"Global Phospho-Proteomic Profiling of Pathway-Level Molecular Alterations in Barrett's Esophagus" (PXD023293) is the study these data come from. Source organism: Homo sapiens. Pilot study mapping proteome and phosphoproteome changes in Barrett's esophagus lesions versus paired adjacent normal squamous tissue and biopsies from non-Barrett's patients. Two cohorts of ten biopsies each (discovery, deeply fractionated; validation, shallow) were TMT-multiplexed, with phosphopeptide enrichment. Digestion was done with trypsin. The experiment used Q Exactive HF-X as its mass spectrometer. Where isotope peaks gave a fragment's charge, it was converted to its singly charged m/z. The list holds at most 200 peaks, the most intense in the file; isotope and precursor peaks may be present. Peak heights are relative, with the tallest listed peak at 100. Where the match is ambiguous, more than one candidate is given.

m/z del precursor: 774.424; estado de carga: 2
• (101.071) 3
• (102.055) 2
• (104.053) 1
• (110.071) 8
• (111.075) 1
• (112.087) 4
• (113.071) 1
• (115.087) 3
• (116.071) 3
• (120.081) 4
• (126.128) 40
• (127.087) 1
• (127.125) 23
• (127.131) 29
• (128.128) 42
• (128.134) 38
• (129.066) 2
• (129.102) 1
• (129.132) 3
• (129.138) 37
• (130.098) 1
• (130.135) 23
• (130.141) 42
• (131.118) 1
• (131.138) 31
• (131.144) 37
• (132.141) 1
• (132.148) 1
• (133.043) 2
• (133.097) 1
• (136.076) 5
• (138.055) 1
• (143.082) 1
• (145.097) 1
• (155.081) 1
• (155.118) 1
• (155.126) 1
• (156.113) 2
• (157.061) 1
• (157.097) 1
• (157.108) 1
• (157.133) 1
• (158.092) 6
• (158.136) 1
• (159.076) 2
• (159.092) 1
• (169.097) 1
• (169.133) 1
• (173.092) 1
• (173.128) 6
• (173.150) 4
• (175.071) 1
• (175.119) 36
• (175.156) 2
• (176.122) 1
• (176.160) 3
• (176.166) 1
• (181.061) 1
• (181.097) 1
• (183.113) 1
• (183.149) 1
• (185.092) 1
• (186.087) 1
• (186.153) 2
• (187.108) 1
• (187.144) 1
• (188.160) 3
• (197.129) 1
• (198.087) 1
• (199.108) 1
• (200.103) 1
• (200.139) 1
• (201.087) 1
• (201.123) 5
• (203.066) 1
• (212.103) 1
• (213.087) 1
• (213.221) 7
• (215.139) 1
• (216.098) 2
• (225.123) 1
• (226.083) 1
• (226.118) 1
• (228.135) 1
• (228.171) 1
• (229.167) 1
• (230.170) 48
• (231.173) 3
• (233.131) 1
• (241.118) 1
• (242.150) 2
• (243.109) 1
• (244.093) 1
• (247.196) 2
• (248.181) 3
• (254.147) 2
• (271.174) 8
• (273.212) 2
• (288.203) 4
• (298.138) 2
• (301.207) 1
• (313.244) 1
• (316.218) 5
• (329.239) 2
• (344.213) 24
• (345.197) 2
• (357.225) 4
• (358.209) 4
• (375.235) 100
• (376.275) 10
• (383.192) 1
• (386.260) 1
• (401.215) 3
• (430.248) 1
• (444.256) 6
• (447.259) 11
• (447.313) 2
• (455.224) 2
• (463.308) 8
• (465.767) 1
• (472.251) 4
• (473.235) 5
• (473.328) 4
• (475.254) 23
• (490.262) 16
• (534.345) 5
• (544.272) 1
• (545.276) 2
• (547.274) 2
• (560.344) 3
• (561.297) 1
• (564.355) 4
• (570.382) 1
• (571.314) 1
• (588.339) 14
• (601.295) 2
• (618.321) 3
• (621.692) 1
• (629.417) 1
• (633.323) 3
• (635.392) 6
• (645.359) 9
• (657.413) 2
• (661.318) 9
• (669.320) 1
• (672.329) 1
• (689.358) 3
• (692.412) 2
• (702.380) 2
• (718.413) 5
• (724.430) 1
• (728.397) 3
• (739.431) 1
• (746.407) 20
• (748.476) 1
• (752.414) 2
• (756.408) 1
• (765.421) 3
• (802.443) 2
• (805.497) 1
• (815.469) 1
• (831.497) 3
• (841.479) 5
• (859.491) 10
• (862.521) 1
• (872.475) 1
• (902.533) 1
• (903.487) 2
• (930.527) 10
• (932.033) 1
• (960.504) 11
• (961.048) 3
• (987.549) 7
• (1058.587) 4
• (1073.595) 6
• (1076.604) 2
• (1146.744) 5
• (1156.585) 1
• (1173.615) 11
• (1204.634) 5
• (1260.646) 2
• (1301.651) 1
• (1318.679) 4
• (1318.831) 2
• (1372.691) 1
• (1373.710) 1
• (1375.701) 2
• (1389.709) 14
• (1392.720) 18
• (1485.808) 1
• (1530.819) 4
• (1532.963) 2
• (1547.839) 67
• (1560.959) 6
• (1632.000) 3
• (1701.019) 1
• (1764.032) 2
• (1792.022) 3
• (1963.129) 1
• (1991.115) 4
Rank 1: [TMT6plex]-NMLGTLAGAN[Deamidated]SLR (high)
Elemental formula: C62[13C]4H115N18[15N]O21S
Calculated monoisotopic mass: 1546.8340 Da
Matched intensity: 76%
Backbone bonds with an ion: 12 of 12
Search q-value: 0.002
Protein match: Plakophilin-1 (PKP1, Q13835)
Protein's organism: Homo sapiens
Observed mass: 1546.833 Da
Residues the ladder does not order: none
What each peak is: internal-AG-CO (101.071); immonium M (104.053); immonium R-NH3 (112.087); reporter ion (126.128); reporter ion (127.125); reporter ion (127.131); reporter ion (128.128); reporter ion (128.134); internal-AG (129.066); reporter ion (129.132); reporter ion (129.138); reporter ion (130.135); reporter ion (130.141); reporter ion (131.138); reporter ion (131.144); reporter ion M+1 (132.141); reporter ion M+1 (132.148); y1-H2O (157.108); y1-NH3 (158.092); internal-GT (159.076); internal-SL-CO (173.128); internal-N[Deamidated]S-CO (175.071); y1 (175.119); y1 M+1 (176.122); internal-SL-H2O (183.113); internal-TL-CO (187.144); internal-TL-H2O (197.129); internal-AGA (200.103); internal-SL (201.123); internal-N[Deamidated]S (203.066); internal-TL (215.139); tag ion (230.170); tag ion M+1 (231.173); internal-LAG (242.150); internal-GAN[Deamidated] (244.093); y2-NH3 (271.174); y2 (288.203); a1 (316.218); b1 (344.213); y3-H2O (357.225); y3-NH3 (358.209); y3 (375.235); a2 (447.259); y4-H2O (472.251); y4-NH3 (473.235); b2 (475.254); y4 (490.262); y5-NH3 (544.272); a3 (560.344); y5 (561.297); b3-NH3 (571.314); b3 (588.339); y6-NH3 (601.295); y6 (618.321); b4 (645.359); y7-NH3 (672.329); y7 (689.358); a5 (718.413); b5-H2O (728.397); b5 (746.407); p-H2O++ (765.421); y8 (802.443); a6 (831.497); b6-H2O (841.479); b6 (859.491); a7 (902.533); y9 (903.487); b7 (930.527); y10 (960.504); b8 (987.549); b9 (1058.587); y11 (1073.595); b10-NH3 (1156.585); b10 (1173.615); y12 (1204.634); b11 (1260.646); p (1547.839)